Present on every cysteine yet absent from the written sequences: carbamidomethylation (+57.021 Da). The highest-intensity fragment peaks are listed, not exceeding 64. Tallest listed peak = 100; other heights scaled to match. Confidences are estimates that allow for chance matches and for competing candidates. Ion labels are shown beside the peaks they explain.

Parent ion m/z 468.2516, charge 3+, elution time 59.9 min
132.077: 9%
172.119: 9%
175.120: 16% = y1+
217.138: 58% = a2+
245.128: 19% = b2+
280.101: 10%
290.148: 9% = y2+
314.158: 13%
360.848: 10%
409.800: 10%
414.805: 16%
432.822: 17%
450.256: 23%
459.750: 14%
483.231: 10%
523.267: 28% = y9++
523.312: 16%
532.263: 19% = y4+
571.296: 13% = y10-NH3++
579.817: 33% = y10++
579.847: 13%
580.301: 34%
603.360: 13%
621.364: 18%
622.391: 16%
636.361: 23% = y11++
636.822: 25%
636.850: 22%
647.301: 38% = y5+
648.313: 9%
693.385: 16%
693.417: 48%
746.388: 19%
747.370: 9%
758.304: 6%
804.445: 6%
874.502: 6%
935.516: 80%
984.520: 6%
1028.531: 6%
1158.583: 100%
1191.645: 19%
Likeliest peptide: MLIGNKVDLEDR, probability 99%
Calculated mass: 1401.7286 Da
Bonds covered: 7 of 11
Organism: Fasciola hepatica
Order not fixed by the main ion series: G4-V7, L9-E10

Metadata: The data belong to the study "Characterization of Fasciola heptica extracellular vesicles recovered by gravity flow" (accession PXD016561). The sample comes from Fasciola hepatica. Conditions of this sample: material: extracellular vesicles from excretory-secretory products; time: adult stage, 5 h culture; extract: gravity flow dialysis isolation. Proteins were digested with trypsin.